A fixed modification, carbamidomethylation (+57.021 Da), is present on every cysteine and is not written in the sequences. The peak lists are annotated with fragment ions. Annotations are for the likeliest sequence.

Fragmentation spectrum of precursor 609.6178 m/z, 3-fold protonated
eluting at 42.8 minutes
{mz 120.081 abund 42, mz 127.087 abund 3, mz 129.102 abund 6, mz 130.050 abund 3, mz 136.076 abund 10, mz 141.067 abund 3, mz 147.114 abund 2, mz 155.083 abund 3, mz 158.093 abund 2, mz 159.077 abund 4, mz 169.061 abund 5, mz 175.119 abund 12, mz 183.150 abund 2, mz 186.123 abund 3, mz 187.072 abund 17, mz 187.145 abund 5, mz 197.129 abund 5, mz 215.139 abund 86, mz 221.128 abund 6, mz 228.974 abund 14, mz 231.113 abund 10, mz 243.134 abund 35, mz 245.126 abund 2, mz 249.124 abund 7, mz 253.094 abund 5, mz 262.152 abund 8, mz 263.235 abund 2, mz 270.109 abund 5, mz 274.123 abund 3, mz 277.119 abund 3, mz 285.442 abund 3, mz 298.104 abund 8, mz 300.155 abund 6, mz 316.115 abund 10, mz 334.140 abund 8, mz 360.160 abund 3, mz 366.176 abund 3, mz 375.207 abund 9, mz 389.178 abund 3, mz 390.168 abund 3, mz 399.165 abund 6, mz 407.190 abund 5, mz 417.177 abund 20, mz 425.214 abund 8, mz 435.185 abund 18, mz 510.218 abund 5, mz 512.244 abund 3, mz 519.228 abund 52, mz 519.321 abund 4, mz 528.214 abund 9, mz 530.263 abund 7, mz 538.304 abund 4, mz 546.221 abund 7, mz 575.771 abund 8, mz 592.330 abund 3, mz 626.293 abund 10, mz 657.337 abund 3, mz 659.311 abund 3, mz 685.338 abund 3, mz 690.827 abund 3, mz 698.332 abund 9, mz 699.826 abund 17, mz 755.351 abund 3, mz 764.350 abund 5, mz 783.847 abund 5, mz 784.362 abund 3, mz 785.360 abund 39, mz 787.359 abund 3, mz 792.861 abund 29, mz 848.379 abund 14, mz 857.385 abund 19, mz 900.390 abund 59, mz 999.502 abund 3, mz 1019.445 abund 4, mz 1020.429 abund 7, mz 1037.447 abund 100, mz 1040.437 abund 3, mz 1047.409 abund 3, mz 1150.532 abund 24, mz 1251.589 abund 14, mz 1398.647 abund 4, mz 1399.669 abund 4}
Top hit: not identified
Observed mass: 1825.832 Da

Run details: The sample: organism: Metallosphaera javensis; material: whole cells; treatment: none (host monoculture). Enzyme: trypsin. How were the spectra acquired? On Orbitrap Exploris 480, using HCD.